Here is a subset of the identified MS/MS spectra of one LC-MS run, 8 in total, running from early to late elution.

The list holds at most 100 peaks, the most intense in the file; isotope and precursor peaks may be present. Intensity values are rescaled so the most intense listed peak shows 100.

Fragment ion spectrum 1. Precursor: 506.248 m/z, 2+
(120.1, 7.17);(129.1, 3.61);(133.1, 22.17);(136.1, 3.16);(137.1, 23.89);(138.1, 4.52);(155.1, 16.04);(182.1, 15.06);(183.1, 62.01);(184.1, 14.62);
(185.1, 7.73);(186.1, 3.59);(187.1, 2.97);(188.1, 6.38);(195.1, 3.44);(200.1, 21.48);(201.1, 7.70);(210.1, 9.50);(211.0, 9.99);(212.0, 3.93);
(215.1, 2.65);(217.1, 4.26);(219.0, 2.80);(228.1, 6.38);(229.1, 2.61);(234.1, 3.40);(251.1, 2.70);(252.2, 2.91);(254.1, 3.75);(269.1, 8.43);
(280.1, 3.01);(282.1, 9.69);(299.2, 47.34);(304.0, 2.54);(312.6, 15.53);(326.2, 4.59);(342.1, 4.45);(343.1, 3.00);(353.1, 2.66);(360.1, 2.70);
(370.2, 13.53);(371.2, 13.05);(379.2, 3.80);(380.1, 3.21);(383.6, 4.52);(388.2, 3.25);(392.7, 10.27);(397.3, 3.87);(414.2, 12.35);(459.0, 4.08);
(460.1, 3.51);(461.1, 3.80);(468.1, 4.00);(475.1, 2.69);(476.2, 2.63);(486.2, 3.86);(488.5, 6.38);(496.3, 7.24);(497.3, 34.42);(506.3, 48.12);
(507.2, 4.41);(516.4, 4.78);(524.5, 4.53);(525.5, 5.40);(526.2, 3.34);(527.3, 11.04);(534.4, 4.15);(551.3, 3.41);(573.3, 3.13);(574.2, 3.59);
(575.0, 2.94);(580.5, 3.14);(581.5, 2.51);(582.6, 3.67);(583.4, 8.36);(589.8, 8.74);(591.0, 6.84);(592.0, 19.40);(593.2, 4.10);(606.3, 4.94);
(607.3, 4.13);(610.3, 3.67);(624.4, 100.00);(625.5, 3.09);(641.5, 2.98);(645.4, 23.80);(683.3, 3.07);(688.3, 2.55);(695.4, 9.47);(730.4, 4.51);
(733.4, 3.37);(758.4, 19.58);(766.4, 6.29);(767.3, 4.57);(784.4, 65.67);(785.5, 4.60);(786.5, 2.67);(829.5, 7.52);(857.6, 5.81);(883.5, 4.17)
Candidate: QVC(cam)PLDNR(+10)
Confidence: 99%
Calculated monoisotopic mass: 1010.4843 Da; Species: Homo sapiens
Fragment assignments: a2 = 200.1, b2-H2O = 210.1, b2-NH3 = 211.0, b2 = 228.1, y2-NH3 = 282.1, y2 = 299.2, a3 = 360.1, b3-H2O = 370.2, b3 = 388.2, y6²⁺ = 392.7, y3 = 414.2, prec-H2O²⁺ = 497.3, y4 = 527.3, y5 = 624.4, y5 isotope = 625.5, b6-H2O = 695.4, y6-H2O = 766.4, y6 = 784.4, y6 isotope = 785.5, y7 = 883.5

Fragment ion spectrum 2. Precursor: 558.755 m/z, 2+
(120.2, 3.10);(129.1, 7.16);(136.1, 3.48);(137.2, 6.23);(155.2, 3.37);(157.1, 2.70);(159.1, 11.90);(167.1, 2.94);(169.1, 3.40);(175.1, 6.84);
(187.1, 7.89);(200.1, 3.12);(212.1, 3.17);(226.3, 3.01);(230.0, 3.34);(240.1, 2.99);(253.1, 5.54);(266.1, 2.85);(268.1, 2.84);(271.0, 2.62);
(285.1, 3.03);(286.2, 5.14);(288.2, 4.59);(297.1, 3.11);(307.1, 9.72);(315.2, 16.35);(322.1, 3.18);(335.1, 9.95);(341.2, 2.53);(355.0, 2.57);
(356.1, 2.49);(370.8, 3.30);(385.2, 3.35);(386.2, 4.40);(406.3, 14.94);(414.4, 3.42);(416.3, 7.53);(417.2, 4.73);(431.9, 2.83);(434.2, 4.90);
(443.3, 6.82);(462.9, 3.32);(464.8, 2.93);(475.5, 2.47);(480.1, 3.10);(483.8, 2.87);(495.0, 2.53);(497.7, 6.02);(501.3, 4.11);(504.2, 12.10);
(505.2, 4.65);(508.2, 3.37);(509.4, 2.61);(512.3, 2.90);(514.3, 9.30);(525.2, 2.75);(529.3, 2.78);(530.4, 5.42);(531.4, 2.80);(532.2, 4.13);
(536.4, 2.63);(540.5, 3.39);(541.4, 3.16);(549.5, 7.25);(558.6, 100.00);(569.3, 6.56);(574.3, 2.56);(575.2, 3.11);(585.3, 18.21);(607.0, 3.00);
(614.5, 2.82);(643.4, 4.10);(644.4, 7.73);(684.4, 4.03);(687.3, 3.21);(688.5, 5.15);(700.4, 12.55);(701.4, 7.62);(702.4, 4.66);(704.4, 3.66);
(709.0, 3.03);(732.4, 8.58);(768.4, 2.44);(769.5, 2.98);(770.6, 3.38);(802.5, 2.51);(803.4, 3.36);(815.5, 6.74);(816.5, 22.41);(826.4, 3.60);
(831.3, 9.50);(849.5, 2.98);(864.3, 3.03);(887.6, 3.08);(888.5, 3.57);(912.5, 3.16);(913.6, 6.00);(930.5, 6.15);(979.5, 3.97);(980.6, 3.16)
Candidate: HDC(cam)VGYVMK(+8)
Confidence: 90%
Calculated monoisotopic mass: 1115.4983 Da; Species: Homo sapiens
Fragment assignments: imm Y = 136.1, y1-H2O = 137.2, y1 = 155.2, b2 = 253.1, y2 = 286.2, b7²⁺ = 416.3, b4 = 512.3, prec-H2O²⁺ = 549.5, b5 = 569.3, y6 = 704.4, b6 = 732.4, b7 = 831.3, y7 = 864.3, y8 = 979.5, y8 isotope = 980.6

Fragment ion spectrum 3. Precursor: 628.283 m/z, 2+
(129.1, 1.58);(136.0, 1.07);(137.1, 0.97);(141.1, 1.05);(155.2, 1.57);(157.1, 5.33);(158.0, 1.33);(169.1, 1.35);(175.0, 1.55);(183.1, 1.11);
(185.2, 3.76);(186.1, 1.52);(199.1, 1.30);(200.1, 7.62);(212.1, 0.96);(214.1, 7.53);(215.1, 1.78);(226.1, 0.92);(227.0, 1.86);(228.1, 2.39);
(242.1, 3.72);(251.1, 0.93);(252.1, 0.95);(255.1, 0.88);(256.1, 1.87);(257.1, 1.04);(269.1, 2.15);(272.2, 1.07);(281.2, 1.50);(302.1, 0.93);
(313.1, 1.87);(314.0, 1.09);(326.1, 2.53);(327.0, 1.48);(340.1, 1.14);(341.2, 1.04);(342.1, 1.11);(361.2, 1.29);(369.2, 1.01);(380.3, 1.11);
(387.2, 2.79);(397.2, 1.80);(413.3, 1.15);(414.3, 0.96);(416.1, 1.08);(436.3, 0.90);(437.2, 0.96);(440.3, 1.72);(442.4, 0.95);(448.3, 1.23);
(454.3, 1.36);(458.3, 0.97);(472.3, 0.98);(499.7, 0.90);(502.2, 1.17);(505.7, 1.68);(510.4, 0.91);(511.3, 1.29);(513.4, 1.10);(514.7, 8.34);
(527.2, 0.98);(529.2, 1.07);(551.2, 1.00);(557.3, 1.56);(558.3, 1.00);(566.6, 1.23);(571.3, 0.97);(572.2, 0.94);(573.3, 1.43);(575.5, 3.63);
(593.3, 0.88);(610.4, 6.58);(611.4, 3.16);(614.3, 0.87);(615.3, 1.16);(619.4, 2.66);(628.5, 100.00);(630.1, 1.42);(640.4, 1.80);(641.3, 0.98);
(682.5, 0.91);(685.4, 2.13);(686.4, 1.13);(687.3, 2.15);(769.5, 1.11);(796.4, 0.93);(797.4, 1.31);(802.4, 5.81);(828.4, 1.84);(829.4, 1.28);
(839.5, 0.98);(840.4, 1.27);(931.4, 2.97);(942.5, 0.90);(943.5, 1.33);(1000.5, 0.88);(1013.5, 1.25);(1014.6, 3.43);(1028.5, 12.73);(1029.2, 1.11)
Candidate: NIPEDNADMAR(+10)
Confidence: 99%
Calculated monoisotopic mass: 1254.5538 Da; Species: Homo sapiens
Fragment assignments: y1 = 185.2, a2 = 200.1, b2 = 228.1, y2 = 256.1, y3-H2O = 369.2, y3 = 387.2, b4-H2O = 436.3, b4-NH3 = 437.2, b4 = 454.3, y4 = 502.2, y9²⁺ = 514.7, b5-H2O = 551.2, y10²⁺ = 571.3, y5 = 573.3, prec-H2O²⁺ = 619.4, y6 = 687.3, y7 = 802.4, y8 = 931.4, b9 = 1000.5, y9 = 1028.5

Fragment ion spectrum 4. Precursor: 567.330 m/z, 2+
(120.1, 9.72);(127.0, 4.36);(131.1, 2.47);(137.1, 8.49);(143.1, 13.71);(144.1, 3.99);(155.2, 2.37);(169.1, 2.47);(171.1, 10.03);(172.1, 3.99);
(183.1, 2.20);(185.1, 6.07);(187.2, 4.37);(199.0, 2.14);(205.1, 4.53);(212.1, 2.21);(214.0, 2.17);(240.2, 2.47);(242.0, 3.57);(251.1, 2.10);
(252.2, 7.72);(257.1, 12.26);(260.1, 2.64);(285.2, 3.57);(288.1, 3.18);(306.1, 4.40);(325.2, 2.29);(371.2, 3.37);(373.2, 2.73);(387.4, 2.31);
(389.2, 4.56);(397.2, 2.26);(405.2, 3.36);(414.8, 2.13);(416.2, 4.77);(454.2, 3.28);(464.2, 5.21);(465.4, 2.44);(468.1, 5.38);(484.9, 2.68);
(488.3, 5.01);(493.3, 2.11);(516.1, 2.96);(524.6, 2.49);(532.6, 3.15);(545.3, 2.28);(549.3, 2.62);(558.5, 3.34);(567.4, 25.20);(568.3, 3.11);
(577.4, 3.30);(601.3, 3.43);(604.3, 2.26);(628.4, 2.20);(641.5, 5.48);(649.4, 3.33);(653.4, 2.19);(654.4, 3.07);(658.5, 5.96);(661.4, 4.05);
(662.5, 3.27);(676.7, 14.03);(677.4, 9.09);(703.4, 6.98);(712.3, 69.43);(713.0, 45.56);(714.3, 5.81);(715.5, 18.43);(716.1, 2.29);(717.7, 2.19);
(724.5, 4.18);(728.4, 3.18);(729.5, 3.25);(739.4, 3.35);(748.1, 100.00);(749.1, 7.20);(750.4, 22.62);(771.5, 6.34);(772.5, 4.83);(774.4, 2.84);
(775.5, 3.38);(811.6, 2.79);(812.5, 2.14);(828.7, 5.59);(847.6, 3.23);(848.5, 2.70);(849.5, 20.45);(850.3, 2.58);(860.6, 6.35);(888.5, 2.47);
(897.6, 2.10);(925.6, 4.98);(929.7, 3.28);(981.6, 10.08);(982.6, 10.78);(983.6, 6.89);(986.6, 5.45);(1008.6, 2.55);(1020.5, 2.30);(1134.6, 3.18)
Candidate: FGTINIVHPK(+8)
Confidence: 90%
Calculated monoisotopic mass: 1132.6484 Da; Species: Homo sapiens
Fragment assignments: y1-H2O = 137.1, y1 = 155.2, b2-H2O = 187.2, b2 = 205.1, y2 = 252.2, b3-H2O = 288.1, b3 = 306.1, y3 = 389.2, y4 = 488.3, y5 = 601.3, b6-H2O = 628.4, y6 = 715.5, b7-NH3 = 728.4, y7 = 828.7, y9 = 986.6

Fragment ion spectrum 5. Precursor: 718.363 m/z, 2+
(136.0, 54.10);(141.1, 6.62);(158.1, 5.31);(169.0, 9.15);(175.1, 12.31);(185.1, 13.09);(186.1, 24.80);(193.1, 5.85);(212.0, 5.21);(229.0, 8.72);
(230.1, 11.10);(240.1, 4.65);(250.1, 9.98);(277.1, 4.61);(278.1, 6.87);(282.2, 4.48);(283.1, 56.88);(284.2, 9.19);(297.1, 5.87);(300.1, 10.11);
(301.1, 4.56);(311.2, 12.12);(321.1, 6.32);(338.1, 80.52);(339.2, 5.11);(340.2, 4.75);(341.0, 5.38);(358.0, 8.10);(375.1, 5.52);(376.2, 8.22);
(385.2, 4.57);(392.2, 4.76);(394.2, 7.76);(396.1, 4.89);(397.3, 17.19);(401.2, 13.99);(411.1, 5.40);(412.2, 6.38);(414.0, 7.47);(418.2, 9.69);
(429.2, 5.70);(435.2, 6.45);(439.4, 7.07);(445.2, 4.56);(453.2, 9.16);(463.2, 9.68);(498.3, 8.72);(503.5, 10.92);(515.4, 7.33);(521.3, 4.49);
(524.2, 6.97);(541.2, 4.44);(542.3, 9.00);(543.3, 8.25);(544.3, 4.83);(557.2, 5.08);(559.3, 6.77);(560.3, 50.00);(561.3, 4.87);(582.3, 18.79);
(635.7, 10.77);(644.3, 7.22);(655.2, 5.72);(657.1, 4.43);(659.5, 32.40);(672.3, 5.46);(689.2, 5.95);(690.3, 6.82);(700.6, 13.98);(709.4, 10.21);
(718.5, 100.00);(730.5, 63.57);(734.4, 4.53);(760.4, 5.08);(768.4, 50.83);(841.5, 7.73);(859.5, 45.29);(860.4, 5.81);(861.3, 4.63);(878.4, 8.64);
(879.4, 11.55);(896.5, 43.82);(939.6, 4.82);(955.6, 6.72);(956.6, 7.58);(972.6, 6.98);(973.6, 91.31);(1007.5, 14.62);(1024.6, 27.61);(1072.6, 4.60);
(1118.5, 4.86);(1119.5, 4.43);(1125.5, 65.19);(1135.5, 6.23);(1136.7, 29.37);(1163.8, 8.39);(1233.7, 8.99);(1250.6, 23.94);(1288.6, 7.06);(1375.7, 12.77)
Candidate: ANNYNEAVYLVR(+10)
Confidence: 99%
Calculated monoisotopic mass: 1434.7131 Da; Species: Homo sapiens
Fragment assignments: imm Y = 136.0, a2 = 158.1, b2-NH3 = 169.0, y1 = 185.1, b2 = 186.1, b3-H2O = 282.2, b3-NH3 = 283.1, y2 = 284.2, b3 = 300.1, y3 = 397.3, a4 = 435.2, b4-H2O = 445.2, b4 = 463.2, y4-H2O = 542.3, b5-H2O = 559.3, y4 = 560.3, y4 isotope = 561.3, y5 = 659.5, b6-NH3 = 689.2, prec-H2O²⁺ = 709.4, y6 = 730.5, b7-NH3 = 760.4, y7-H2O = 841.5, y7 = 859.5, y7 isotope = 860.4, y8-H2O = 955.6, y8-NH3 = 956.6, y8 = 973.6, y9-H2O = 1118.5, b10-NH3 = 1135.5, y9 = 1136.7, b11-H2O or y10-NH3 = 1233.7, y10 = 1250.6

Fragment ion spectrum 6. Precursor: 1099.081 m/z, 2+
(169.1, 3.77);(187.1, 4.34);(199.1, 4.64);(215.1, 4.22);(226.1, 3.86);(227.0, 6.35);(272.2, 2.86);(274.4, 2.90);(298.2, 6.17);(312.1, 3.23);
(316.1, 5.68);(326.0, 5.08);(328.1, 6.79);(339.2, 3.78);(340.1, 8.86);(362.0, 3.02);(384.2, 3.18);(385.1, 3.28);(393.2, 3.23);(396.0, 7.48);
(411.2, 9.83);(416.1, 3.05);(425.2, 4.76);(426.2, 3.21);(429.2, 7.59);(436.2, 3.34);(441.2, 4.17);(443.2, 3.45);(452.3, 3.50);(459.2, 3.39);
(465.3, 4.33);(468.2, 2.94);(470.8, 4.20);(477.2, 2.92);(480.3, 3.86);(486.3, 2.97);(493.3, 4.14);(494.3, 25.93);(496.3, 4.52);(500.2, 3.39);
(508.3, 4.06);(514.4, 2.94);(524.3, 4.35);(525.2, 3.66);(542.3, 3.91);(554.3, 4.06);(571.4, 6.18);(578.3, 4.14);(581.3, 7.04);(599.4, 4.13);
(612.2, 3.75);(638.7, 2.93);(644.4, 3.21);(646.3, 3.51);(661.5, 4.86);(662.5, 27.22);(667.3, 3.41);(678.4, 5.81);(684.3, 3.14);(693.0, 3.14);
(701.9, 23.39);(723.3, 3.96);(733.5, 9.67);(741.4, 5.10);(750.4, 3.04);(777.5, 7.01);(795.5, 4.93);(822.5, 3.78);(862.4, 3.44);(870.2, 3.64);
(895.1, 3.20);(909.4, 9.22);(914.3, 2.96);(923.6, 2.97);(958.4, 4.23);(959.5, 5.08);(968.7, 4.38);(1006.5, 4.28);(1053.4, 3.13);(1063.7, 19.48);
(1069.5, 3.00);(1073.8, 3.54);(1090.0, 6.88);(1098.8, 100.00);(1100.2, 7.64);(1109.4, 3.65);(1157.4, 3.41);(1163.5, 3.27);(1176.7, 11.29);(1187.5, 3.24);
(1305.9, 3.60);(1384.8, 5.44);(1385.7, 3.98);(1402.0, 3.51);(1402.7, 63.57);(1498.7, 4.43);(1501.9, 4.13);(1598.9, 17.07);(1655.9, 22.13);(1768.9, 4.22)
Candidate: LDVTLGPVPEIGGSEAPAPQNK(+8)
Confidence: 99%
Calculated monoisotopic mass: 2196.1518 Da; Species: Homo sapiens
Fragment assignments: b3 = 328.1, b4-H2O = 411.2, b4 = 429.2, y4 = 494.3, a5 = 514.4, b5-H2O = 524.3, b5 = 542.3, a6 = 571.4, b6-H2O = 581.3, b6 = 599.4, y6 = 662.5, b7-H2O = 678.4, y14²⁺ = 701.9, y7 = 733.5, b8-H2O = 777.5, b8 = 795.5, y8 = 862.4, y10 = 1006.5, y11 = 1063.7, prec-H2O²⁺ = 1090.0, y12 = 1176.7, y13 = 1305.9, y14-H2O = 1384.8, y14 = 1402.7, y15 = 1501.9, y16 = 1598.9, y17 = 1655.9, y18 = 1768.9

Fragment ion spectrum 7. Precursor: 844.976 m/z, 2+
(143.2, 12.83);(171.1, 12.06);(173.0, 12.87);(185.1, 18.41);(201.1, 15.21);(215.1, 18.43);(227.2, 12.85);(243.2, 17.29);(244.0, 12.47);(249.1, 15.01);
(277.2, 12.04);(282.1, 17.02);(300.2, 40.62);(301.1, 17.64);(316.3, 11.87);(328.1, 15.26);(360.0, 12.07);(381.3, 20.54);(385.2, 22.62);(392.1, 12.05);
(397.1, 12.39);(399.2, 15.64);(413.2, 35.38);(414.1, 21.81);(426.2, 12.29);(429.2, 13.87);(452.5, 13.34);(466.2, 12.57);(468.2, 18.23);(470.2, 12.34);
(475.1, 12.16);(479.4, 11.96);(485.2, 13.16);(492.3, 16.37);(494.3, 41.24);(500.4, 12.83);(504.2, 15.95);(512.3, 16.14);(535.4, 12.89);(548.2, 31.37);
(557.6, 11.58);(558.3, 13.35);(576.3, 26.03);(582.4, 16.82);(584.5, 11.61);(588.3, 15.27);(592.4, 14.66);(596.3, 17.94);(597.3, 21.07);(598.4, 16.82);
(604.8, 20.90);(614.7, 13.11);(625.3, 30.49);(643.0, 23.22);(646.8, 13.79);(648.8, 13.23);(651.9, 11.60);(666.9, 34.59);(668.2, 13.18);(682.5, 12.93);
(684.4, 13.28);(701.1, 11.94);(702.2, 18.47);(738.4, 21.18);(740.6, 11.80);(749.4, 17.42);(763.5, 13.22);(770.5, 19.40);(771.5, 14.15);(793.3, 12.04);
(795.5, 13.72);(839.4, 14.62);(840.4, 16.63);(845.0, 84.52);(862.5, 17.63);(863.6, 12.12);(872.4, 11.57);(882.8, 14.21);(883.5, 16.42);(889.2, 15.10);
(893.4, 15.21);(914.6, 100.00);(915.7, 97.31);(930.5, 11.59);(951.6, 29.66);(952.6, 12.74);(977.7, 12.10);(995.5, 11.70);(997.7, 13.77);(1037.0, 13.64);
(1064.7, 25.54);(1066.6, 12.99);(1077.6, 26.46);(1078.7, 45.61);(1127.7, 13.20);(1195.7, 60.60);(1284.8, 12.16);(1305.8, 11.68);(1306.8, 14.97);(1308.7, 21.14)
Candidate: DGALHMIGSLAEILLK(+8)
Confidence: 99%
Calculated monoisotopic mass: 1687.9422 Da; Species: Homo sapiens
Fragment assignments: b2 = 173.0, y3 = 381.3, b5 = 494.3, a6 = 597.3, b6 = 625.3, y12²⁺ = 666.9, b7 = 738.4, y9 = 951.6, y9 isotope = 952.6, b10 = 995.5, y10 = 1064.7, b11 = 1066.6, y11 = 1195.7, b13 = 1308.7

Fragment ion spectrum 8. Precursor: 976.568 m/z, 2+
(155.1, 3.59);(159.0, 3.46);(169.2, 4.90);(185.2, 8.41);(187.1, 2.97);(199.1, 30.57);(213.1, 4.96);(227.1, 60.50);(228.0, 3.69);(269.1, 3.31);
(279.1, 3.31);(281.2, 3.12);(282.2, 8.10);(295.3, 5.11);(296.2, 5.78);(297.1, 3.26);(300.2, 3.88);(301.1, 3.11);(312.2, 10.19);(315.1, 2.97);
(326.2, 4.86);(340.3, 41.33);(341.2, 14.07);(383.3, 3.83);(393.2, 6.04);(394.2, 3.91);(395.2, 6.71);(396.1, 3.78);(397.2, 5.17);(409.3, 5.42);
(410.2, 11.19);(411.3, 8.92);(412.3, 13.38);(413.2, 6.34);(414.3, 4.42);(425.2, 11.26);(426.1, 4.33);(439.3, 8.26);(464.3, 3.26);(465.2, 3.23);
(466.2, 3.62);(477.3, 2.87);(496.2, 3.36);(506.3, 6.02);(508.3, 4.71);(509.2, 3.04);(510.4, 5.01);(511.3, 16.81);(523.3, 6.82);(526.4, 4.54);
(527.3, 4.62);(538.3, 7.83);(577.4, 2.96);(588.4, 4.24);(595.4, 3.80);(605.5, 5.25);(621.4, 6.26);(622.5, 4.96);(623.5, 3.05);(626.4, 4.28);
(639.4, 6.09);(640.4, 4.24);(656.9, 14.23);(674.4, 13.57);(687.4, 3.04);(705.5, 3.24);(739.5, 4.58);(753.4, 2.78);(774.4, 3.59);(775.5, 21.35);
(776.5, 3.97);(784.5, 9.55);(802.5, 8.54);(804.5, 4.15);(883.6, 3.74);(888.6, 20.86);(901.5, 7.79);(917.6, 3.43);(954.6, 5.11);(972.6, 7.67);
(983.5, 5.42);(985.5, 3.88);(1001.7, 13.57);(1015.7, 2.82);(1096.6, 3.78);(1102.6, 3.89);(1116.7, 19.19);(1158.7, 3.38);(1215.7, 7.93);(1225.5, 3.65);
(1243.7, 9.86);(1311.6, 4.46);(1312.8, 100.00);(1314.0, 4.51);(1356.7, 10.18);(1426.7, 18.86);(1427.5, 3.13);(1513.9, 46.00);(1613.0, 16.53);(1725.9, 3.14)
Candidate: LLIVSNPVDILTYVAWK(+8)
Confidence: 85%
Other possibilities: LIIVSNPVDILTYVAWK(+8) 15%
Mass alone cannot separate the I and L versions.
Calculated monoisotopic mass: 1951.1274 Da
Fragment assignments (first sequence): y1 = 155.1, imm W = 159.0, a2 = 199.1, b2 = 227.1, a3 = 312.2, b3 = 340.3, y2 = 341.2, y3-NH3 = 395.2, y3 = 412.3, b4 = 439.3, b5-H2O = 508.3, y4 = 511.3, b5 = 526.4, b6 = 640.4, y11²⁺ = 656.9, y5 = 674.4, y6 = 775.5, y6 isotope = 776.5, y7 = 888.6, y8 = 1001.7, y9 = 1116.7, y10 = 1215.7, y11 = 1312.8, y11 isotope = 1314.0, y12 = 1426.7, y13 = 1513.9, y14 = 1613.0, y15 = 1725.9

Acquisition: The sample is from Homo sapiens. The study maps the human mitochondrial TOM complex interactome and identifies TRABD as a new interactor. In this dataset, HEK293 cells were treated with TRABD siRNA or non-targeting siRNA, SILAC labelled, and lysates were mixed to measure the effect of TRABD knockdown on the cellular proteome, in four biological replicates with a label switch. The sample: strain: HEK293 Flp-In T-REx; material: whole cell lysate; medium: SILAC DMEM high glucose with 10% dialyzed FBS; time: 72 h after siRNA transfection; silac mix: TRABD siRNA versus non-targeting siRNA. Enzymatic digestion was performed using trypsin. Fragmentation was carried out by HCD, with Orbitrap Ascend as the instrument. Fragment tolerance: 0.5 m/z.